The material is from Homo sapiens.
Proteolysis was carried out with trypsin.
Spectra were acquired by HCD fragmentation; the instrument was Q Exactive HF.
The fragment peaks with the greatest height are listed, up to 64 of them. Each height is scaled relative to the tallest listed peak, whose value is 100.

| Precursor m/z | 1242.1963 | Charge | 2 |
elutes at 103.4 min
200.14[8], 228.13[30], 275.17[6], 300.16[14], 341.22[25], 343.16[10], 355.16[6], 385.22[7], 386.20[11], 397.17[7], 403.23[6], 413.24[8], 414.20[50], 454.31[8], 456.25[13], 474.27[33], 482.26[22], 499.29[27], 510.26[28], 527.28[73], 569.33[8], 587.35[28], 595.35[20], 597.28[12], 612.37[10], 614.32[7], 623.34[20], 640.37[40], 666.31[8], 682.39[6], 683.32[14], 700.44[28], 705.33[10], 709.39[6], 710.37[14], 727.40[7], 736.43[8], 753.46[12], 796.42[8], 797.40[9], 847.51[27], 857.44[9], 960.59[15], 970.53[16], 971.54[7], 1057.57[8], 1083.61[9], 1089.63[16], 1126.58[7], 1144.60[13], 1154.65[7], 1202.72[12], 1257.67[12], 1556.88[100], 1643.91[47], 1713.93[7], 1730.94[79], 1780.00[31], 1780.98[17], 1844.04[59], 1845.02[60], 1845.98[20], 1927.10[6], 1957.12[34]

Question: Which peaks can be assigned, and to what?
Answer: 275.17 = y2; 403.23 = y3; 474.27 = y4; 587.35 = y5; 700.44 = y6; 847.51 = y7; 960.59 = y8; 1089.63 = y9; 1202.72 = y10; 1556.88 = y13; 1643.91 = y14; 1730.94 = y15; 1844.04 = y16; 1957.12 = y17; 300.16 = b3; 414.20 = b4; 527.28 = b5; 640.37 = b6; 753.46 = b7; 386.20 = y3-NH3; 1713.93 = y15-NH3; 1083.61 = y19-H2O++; 397.17 = b4-NH3; 510.26 = b5-NH3; 623.34 = b6-NH3; 736.43 = b7-NH3; 499.29 = a5; 612.37 = a6; 200.14 = int(LN-CO); 228.13 = int(LN); 341.22 = int(LNI); 343.16 = int(DLN); 355.16 = int(PEQ); 454.31 = int(LNII); 710.37 = int(PEQLEL)

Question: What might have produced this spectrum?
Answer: ADLNIILSSPEQLELFLLAQQK
Posterior probability: 99%

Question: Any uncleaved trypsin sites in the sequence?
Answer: There are none.

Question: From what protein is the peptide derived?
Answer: Myb-binding protein 1A (MYBBP1A, Q9BQG0), residues 203 to 224.

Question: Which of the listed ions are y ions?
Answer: y2, y3, y4, y5, y6, y7, y8, y9, y10, y13, y14, y15, y16 and y17.

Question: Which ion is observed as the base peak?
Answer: m/z 1556.88 is identified as y13, representing the last 13 residues (PEQLELFLLAQQK), charge 1+.